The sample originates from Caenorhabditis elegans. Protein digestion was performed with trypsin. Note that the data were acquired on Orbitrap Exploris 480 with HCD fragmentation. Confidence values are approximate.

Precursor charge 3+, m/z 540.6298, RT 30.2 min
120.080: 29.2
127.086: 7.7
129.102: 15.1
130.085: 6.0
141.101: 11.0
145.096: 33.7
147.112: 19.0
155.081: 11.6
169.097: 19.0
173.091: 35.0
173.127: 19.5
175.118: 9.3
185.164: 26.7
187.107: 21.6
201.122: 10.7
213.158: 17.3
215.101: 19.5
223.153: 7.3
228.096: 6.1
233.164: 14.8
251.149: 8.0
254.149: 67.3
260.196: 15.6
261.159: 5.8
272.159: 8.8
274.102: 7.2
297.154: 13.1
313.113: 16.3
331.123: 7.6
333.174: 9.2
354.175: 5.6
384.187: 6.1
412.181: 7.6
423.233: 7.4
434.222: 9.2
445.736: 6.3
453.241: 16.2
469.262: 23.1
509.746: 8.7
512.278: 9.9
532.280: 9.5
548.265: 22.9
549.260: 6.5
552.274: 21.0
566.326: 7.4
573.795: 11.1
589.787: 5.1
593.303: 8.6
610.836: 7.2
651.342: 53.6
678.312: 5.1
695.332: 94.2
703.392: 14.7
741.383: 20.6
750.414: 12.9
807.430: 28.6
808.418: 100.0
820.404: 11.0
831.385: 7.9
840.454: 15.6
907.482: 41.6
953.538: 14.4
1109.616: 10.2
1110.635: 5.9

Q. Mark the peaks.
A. {"469.262": "y13³⁺", "187.107": "a2", "741.383": "y6", "215.101": "b2", "147.112": "y1", "260.196": "y2", "840.454": "y7", "129.102": "y1-H2O", "703.392": "y13²⁺", "953.538": "y8", "1109.616": "y10", "512.278": "y4", "610.836": "y11-NH3²⁺", "130.085": "y1-NH3"}

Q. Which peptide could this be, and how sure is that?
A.
  VDPAQGVIVTQHDIK: 99%